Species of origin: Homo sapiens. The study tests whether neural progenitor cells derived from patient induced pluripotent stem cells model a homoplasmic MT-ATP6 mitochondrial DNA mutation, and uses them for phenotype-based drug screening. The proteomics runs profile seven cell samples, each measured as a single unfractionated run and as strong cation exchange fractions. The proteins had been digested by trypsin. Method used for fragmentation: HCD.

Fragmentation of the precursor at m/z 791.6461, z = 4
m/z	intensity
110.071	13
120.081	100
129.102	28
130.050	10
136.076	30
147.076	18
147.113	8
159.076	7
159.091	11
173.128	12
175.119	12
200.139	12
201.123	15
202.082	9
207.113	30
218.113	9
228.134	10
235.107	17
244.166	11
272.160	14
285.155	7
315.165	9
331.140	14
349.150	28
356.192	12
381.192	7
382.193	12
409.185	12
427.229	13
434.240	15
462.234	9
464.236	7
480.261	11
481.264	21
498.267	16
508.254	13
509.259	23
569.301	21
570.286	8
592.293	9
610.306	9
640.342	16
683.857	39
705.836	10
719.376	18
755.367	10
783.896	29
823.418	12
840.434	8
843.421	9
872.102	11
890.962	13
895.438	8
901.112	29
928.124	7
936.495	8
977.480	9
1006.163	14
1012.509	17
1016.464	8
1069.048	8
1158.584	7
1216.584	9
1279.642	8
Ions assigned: immonium H at 110.071, immonium F at 120.081, immonium W at 159.091, y1 at 175.119, a2 at 207.113, b2 at 235.107, internal-SNI at 315.165, b3-H2O at 331.140, b3 at 349.150, a4 at 434.240, b4 at 462.234, y12++ at 705.836, y13++ at 755.367, y23+++ at 872.102, y24+++ at 901.112, y18++ at 1012.509, y8 at 1016.464, y19++ at 1069.048, y10 at 1216.584
Interpretation: FSNISPENHISLTNVVGHSLGC[+57.0215]TWHSLR isolated at M+1, 90%
PTMs: carbamidomethylation on C22
Bond coverage: 11 of 27
Organism: Homo sapiens
Measured neutral mass: 3162.555 Da (M+1 peak)